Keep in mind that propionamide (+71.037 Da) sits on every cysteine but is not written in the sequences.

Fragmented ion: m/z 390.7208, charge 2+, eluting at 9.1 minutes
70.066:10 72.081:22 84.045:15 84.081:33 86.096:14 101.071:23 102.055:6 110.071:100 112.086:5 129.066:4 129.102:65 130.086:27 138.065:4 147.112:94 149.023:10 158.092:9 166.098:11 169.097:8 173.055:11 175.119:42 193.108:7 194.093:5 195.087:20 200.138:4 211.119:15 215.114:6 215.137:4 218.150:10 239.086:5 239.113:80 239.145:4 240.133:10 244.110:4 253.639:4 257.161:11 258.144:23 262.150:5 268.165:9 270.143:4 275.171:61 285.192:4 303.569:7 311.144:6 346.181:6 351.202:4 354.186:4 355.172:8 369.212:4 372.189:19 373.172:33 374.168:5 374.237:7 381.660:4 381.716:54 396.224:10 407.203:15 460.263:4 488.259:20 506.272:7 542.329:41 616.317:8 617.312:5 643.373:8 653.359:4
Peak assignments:
y1: 147.112
y2: 275.171
y3: 374.237
y5: 542.329
y6: 643.373
b2: 239.113
b4: 407.203
b5: 506.272
b5 2+: 253.639
y1-H2O: 129.102
y1-NH3: 130.086
y2-H2O: 257.161
y2-NH3: 258.144
b5-H2O: 488.259
b6-H2O: 616.317
a2: 211.119
parent-H2O 2+: 381.716
int(PA): 169.097
int(PAV): 268.165
int(TPA): 270.143
int(TPAV): 369.212
int(PAVQ): 396.224
imm P: 70.066
imm V: 72.081
imm Q-NH3: 84.045
imm K-NH3: 84.081
imm Q: 101.071
imm H: 110.071
Interpretation: HTPAVQK
How sure: probable
Chemical formula: C34H57N11O10 | Theoretical neutral mass: 779.4290 Da | Error: -2.5 ppm | Bond coverage: 5 of 6 | Peptide ends: one end was not made by the enzyme | Order taken from the database: P3-A4

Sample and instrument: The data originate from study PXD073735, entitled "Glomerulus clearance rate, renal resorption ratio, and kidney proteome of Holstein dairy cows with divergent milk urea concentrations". Sample organism: Bos taurus. Conditions of this sample: strain: German Holstein; material: kidney cortex and medulla; medium: total mixed ration, 15% crude protein. Peptides were generated by digestion with trypsin. Instrument for these spectra: Q Exactive HF.